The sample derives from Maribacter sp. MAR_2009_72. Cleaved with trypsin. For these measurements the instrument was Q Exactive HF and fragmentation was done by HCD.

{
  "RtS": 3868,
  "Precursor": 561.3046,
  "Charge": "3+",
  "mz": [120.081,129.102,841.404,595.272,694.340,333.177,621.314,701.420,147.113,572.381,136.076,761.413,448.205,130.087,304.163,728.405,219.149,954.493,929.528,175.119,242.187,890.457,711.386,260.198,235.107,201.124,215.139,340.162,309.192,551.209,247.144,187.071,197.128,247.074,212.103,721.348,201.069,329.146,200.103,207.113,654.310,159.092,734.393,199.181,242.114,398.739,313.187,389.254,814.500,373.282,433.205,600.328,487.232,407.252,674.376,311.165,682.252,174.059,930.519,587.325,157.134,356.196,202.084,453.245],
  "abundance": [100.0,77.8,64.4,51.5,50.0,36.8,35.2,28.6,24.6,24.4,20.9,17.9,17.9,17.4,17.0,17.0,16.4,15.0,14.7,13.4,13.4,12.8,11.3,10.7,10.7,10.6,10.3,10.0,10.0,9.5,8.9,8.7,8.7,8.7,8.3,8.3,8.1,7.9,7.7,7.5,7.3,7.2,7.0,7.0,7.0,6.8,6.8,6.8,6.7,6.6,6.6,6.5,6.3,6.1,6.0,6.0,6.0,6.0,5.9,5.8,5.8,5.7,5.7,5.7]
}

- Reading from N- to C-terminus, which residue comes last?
  It is lysine (K).

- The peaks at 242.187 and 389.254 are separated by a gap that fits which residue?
  Spacing 147.067 -> phenylalanine (F), residue mass 147.068.

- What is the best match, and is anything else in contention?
  LKFPNQLFVFDGEK
Confidence: very strong, 99%

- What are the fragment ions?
  y1 (147.113), y3 (333.177), y4 (448.205), y5 (595.272), y6 (694.340), y7 (841.404), y8 (954.493), b2 (242.187), b3 (389.254), b6 (728.405), y1-H2O (129.102), y1-NH3 (130.087), b6-NH3 (711.386), b6-NH3²⁺ (356.196), int(GE) (187.071), int(PN) (212.103), int(FV-CO) (219.149), int(FV) (247.144), int(PNQ) (340.162), int(PNQL) (453.245), int(FPNQ) (487.232), immonium F (120.081)
Probably mixed in: YANSDMADLEAQLIK (3+, m/z 561.28): b2 (235.107), y2 (260.198), y3 (373.282), b5 (551.209), b6 (682.252), y6 (701.420), y7 (814.500), y8 (929.528)